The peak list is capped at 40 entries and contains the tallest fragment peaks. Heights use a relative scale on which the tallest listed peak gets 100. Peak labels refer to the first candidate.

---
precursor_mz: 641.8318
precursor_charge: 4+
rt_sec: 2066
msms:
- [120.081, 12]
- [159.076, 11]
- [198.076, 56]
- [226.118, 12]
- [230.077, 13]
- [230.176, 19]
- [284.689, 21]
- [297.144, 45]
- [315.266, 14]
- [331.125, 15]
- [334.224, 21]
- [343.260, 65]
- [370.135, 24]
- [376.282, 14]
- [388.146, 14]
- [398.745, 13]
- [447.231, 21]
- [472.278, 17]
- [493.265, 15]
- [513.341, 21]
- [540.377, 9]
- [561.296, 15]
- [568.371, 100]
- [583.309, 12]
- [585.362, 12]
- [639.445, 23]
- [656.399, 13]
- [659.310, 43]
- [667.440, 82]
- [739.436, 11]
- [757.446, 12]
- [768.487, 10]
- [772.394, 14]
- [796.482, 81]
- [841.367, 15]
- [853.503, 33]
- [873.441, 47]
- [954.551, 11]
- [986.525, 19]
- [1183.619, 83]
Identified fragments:
mz,ion
376.282,y_1+
513.341,y_2+
472.278,b_2+
585.362,b_3+
656.399,b_4+
757.446,b_5+
739.436,b_5-H2O+
120.081,imm F
Putative IDs:
* [+229.1629]-QNLATFC[+57.0215]QTWDDENVHK[+229.1629] (probable, 90%)
PTMs: a TMT 6/10/11-plex tag on the N-terminus, carbamidomethylation on C7 and a TMT 6/10/11-plex tag on K17; Mass error: +17.5 ppm; Explained intensity: 10%; Bond coverage: 6 of 16; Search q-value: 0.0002; Order not shown by the fragments: Q1-N2, F6-V15

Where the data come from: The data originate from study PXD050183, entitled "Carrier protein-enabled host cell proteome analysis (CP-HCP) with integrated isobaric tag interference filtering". Organism(s): Escherichia coli. Digestion was done with trypsin. The instrument in this experiment was Orbitrap Fusion; ions were fragmented by HCD.